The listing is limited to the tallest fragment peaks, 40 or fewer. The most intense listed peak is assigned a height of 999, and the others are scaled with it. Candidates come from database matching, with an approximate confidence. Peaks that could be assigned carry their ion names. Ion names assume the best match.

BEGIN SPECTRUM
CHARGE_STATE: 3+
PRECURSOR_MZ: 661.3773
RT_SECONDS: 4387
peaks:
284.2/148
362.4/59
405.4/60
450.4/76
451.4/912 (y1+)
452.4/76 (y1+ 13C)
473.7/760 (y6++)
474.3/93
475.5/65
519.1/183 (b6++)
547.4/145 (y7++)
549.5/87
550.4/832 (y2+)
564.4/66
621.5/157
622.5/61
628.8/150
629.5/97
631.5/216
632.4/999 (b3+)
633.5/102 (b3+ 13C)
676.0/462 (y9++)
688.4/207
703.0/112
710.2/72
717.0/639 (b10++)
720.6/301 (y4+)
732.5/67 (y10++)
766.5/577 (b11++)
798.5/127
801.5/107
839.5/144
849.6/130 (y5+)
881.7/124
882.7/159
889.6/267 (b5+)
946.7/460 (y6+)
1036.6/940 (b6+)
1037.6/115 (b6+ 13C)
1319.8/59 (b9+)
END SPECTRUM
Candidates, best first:
1. (itraq8)-DVLPC(cam)FPEGLVK(itraq8), 0.99
Modified residues: an iTRAQ 8-plex tag on the N-terminus, carbamidomethylation on C5 and an iTRAQ 8-plex tag on K12; Formula: C77[13C]14H148N20[15N]2O24S; Calculated mass: 1981.1168 Da; Bonds covered: 9 of 11; Source protein: RCG57706 (rCG_57706, A6JH89); Residues: 131-142; Stretches of unproven order: D1-V2, P4-C5

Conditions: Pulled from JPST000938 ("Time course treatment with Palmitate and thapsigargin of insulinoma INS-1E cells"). The sample was prepared from Rattus rattus. Digestion protease: trypsin. Data were collected with CID fragmentation on LTQ Orbitrap Velos. Fragment m/z values are accurate only to about 0.5.